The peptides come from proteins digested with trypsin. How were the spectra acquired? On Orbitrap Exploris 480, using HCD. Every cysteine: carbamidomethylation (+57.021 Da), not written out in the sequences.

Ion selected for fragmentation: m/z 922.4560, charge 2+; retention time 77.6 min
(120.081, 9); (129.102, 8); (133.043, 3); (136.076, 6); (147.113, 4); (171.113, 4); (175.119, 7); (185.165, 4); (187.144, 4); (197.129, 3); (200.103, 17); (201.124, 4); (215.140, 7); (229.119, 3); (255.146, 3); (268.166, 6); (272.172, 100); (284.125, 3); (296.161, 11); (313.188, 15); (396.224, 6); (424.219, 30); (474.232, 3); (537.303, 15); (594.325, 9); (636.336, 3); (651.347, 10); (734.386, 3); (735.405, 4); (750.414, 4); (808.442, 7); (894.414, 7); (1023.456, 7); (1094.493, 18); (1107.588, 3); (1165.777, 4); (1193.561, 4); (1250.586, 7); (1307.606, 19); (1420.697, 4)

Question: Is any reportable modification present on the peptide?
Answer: Yes, the peptide carries cyclisation to pyroglutamate on the N-terminus.

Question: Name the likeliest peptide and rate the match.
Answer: {"(pyro)-QLAQLGGVAECFLSDPR": 0.99}

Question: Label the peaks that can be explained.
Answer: 175.12 y1, 272.17 y2, 474.23 y4, 734.39 y6, 894.41 y7, 1023.46 y8, 1094.49 y9, 1193.56 y10, 1250.59 y11, 1307.61 y12, 1420.70 y13, 296.16 b3, 424.22 b4, 537.30 b5, 594.33 b6, 651.35 b7, 750.41 b8, 255.15 y2-NH3, 197.13 a2, 268.17 a3, 396.22 a4, 171.11 internal LG, 200.10 internal AQ, 201.12 internal LS, 313.19 internal LAQ, 120.08 immonium F, 133.04 immonium C(cam)

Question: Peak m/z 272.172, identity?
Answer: The signal at m/z 272.172 is annotated y2: the last 2 residues (PR), charge 1+.

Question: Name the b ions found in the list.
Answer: b3, b4, b5, b6, b7 and b8.

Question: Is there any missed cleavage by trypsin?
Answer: No missed sites.

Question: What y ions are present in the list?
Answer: y1, y2, y4, y6, y7, y8, y9, y10, y11, y12 and y13.